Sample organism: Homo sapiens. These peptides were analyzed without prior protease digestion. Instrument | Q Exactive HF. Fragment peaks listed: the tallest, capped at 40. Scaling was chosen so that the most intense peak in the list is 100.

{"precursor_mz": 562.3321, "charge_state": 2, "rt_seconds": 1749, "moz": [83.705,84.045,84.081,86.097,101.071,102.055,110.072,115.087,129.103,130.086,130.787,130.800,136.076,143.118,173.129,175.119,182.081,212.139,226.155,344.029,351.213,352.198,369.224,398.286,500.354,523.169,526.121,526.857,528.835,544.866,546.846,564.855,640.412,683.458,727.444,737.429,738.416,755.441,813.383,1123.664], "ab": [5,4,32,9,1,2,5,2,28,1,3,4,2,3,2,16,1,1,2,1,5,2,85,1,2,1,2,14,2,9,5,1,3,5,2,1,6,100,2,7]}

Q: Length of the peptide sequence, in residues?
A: Residues: 9.

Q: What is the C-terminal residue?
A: It is arginine (R).

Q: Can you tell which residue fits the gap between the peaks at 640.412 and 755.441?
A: A difference of 115.029 is observed; it matches aspartate (D), residue mass 115.027.

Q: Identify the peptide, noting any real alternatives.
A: KIRIEDPPR
Estimated confidence: very strong, 98%

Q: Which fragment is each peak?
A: 84.045 -> E-H2O immonium | 84.081 -> K-NH3 immonium | 86.097 -> L/I immonium | 102.055 -> E immonium | 175.119 -> y1 | 351.213 -> y3-H2O | 352.198 -> y3-NH3 | 369.224 -> y3 | 398.286 -> b3 | 640.412 -> b5 | 727.444 -> a6 | 737.429 -> b6-H2O | 738.416 -> b6-NH3 | 755.441 -> b6 | 1123.664 -> precursor

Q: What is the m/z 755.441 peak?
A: m/z 755.441 represents b6, namely the first 6 residues (KIRIED), charge 1+.

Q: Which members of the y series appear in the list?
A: y1 and y3.